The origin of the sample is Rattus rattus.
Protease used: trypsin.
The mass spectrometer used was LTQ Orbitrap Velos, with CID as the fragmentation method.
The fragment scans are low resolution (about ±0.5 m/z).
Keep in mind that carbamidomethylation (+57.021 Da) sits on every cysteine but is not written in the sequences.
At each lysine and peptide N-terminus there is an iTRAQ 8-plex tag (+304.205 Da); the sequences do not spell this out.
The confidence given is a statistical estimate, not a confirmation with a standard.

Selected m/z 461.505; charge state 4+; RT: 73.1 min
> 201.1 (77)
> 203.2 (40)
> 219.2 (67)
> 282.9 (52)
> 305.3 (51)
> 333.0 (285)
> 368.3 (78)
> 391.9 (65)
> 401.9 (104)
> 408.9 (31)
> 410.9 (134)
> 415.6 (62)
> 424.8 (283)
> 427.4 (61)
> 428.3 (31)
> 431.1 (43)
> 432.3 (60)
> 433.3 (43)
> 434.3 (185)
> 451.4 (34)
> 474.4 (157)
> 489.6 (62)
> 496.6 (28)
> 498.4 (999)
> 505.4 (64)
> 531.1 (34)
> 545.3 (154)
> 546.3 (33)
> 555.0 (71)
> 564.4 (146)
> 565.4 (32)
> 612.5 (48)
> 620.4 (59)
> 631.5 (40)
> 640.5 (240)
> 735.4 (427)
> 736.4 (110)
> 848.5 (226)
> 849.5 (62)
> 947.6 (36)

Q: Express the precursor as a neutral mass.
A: 1841.991 Da, the result of (m/z minus 1.00728) times 4.

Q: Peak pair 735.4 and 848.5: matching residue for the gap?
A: Gap of 113.1 observed, consistent with residue mass 113.1 for leucine or isoleucine (L/I).

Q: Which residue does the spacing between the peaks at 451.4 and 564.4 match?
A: Delta = 113.0; match: leucine or isoleucine (L/I) (residue mass 113.1).

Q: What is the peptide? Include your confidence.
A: EADDIVNW[Dioxidation]LK, probability 90%

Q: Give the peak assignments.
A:
ion	m/z
y2++	282.9
y3++	391.9
b5++	424.8
b1+	434.3
y1+	451.4
b6++	474.4
y5++	498.4
b2+	505.4
y6++	555.0
y2+	564.4
y2+ isotope	565.4
y7++	612.5
b3+	620.4
b8-H2O++	631.5
b8++	640.5
b4+	735.4
b4+ isotope	736.4
b5+	848.5
b5+ isotope	849.5
b6+	947.6

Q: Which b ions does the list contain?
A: b1, b2, b3, b4, b5, b6 and b8.

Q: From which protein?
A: Protein disulfide-isomerase (P4hb, P04785, Rattus norvegicus), residues 123 to 132.

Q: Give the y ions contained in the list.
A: y1, y2, y3, y5, y6 and y7.